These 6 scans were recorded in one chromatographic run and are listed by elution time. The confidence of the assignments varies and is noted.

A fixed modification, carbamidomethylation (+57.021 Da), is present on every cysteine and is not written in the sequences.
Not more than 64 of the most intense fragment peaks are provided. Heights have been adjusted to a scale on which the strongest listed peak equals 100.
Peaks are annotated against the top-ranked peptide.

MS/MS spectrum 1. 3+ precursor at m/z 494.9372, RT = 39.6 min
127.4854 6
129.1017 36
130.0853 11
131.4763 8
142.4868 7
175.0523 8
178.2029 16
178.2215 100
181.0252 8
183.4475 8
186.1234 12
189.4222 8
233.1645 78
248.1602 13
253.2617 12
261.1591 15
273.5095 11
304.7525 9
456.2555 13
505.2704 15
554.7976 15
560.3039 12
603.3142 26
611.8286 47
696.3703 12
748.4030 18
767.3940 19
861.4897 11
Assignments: 696.37 = y5, 767.39 = y6, 505.27 = y7^2, 554.80 = y8^2, 611.83 = y9^2, 261.16 = b2, 129.10 = y1-H2O, 130.09 = y1-NH3, 603.31 = y9-NH3^2, 456.26 = b4-H2O, 233.16 = a2
Rank 1: FINVK(+114.04)AHHFQK, 0.99
Protein: E3 ubiquitin-protein ligase RNF213 (RNF213, Q63HN8)
Protein's organism: Homo sapiens

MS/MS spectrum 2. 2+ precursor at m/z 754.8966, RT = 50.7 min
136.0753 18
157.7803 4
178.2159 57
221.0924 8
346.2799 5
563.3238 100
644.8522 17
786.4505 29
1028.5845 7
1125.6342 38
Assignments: 786.45 = y8, 1028.58 = y9, 1125.63 = y10, 563.32 = y10^2, 644.85 = y11^2, 221.09 = b2, 136.08 = Y immonium
Rank 1: GYYPK(+114.04)GGGEVIVR, 0.90
Protein: RNA 3'-terminal phosphate cyclase (RTCA, O00442)
Protein's organism: Homo sapiens

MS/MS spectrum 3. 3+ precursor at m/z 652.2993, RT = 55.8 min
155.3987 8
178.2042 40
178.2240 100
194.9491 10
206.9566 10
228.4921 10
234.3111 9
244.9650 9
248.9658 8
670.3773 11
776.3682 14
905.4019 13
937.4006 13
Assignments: 776.37 = y6, 905.40 = y7, 937.40 = b7
Rank 1: TDK(+114.04)TM(+15.99)TELEIDMNQR, 0.60

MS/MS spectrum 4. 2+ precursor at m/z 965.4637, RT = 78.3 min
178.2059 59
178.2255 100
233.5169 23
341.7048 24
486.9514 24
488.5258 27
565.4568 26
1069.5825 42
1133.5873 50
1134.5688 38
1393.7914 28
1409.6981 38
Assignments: 1133.59 = y8, 1409.70 = y10, 1069.58 = y8-CH4SO
Rank 1: (-17.03)-QPPSQFEPLDM(+15.99)K(+114.04)LMR, 0.35 / (-17.03)-QPPSQFEPLDMK(+114.04)LM(+15.99)R, 0.20
The doubt is over which residue is modified.

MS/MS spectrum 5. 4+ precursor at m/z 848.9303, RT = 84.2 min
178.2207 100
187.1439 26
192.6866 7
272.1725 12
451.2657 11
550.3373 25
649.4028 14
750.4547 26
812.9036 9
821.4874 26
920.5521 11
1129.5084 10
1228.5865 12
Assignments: 451.27 = y3, 550.34 = y4, 649.40 = y5, 750.45 = y6, 821.49 = y7, 920.55 = y8, 187.14 = a2
Rank 1: TLYEVK(+114.04)SENLGQGDKPDYFSSVATVVYLR, 0.30 / TLYEVKSENLGQGDK(+114.04)PDYFSSVATVVYLR, 0.30
The doubt is over which residue is modified.

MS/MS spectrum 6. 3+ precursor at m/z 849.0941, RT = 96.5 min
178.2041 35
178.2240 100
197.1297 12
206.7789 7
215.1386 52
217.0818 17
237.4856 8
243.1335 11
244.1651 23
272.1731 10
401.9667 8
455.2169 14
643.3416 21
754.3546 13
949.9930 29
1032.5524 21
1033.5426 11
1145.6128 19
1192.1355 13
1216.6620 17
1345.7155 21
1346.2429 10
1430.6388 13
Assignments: 244.17 = y2, 643.34 = y6, 1032.55 = y8, 1145.61 = y9, 1216.66 = y10, 1345.72 = y11, 949.99 = y16^2, 243.13 = b2, 215.14 = a2, 197.13 = PV internal, 217.08 = SE internal
Rank 1: EISESTPVEEVEALFK(+114.04)GDNLPK, 0.90
Protein: La-related protein 4B (LARP4B, Q92615)
Protein's organism: Homo sapiens

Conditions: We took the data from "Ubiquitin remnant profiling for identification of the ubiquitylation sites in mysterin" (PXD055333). The sample was sourced from Homo sapiens. Experimental condition: strain: HEK293T; material: cells; genotype: mysterin RING finger and ATPase mutant (H4014N/K2426A/K2775A) overexpression; extract: K-ε-GG ubiquitin remnant peptide enrichment. Proteins were cut into peptides with trypsin. Acquisition: HCD on Orbitrap Fusion Lumos.